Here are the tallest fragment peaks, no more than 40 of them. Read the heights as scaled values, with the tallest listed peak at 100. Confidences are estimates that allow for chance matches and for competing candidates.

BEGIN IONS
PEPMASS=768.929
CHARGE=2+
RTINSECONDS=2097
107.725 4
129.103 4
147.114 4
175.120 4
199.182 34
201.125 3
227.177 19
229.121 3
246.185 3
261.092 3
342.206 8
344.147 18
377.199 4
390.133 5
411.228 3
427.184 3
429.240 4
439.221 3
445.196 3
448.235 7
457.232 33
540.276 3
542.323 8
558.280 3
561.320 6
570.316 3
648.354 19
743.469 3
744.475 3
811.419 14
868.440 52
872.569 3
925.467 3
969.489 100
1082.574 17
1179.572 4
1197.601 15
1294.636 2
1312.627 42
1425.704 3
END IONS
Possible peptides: {"MEEYLKAALEIVK": "90%"}
Elemental formula: C70H117N15O21S | Theoretical neutral mass: 1535.8269 Da | Intensity explained: 4% | Backbone bonds with an ion: 5 of 12 | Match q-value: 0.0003 | Protein match: Transcriptional regulator (C3Y92_16145, A0A4P6HN57) | Location: 1-13 | Observed mass: 1535.843 Da | Order not fixed by the main ion series: M1-E2, Y4-K6, A7-I11
Assigned peaks:
147.114: y1
246.185: y2
743.469: y7
261.092: b2
390.133: b3
129.103: y1-H2O

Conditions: The sample: material: cells; genotype: wild type; treatment: electron donor: ethanol; dose: 20 mM; medium: sulfate basal medium with cobalt and vitamin B12; time: mid-exponential phase. Cleaved with trypsin. Spectra from Orbitrap Exploris 480, fragmentation method HCD.